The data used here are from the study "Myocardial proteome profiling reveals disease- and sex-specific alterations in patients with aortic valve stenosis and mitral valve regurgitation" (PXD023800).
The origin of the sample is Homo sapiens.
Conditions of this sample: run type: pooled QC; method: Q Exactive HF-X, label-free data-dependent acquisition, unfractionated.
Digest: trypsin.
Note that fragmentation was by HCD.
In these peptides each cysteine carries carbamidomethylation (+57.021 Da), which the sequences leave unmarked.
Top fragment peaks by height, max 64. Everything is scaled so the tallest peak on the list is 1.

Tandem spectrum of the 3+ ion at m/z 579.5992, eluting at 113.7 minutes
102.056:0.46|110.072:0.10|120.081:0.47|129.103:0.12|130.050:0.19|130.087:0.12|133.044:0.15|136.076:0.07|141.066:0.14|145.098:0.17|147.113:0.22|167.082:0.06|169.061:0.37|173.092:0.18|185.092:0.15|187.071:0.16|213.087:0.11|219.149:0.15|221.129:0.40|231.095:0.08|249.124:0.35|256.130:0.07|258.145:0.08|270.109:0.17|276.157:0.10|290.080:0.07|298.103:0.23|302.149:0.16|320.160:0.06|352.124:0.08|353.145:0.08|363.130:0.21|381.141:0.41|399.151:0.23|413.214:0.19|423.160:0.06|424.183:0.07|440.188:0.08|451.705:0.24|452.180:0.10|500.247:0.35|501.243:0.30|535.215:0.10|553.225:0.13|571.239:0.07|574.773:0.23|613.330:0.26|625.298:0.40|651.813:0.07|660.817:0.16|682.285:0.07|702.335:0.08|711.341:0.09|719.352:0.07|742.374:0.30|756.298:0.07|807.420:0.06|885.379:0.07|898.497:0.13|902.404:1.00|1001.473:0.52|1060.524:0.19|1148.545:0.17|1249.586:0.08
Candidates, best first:
  EGETATFVCELSHEK: 0.99
Molecular formula: C73H113N19O28S
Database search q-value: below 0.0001
Source protein: Titin (TTN, Q8WZ42)
Position in protein: 12514-12528
Neutral mass: 1735.776 Da
Matched peaks:
* 147.11 = y1
* 276.16 = y2
* 413.21 = y3
* 500.25 = y4
* 613.33 = y5
* 742.37 = y6
* 902.40 = y7
* 451.71 = y7 2+
* 1001.47 = y8
* 501.24 = y8 2+
* 1148.55 = y9
* 574.77 = y9 2+
* 1249.59 = y10
* 625.30 = y10 2+
* 660.82 = y11 2+
* 711.34 = y12 2+
* 187.07 = b2
* 129.10 = y1-H2O
* 130.09 = y1-NH3
* 258.15 = y2-H2O
* 885.38 = y7-NH3
* 651.81 = y11-H2O 2+
* 702.34 = y12-H2O 2+
* 169.06 = b2-H2O
* 298.10 = b3-H2O
* 399.15 = b4-H2O
* 571.24 = b6-H2O
* 102.06 = a1
* 145.10 = TA-CO internal
* 173.09 = TA internal
* 213.09 = ET-H2O internal
* 221.13 = TF-CO internal
* 231.10 = ET internal
* 249.12 = TF internal
* 290.08 = CE internal
* 302.15 = ATF-H2O internal
* 320.16 = ATF internal
* 110.07 = immonium H
* 120.08 = immonium F
* 133.04 = immonium C(cam)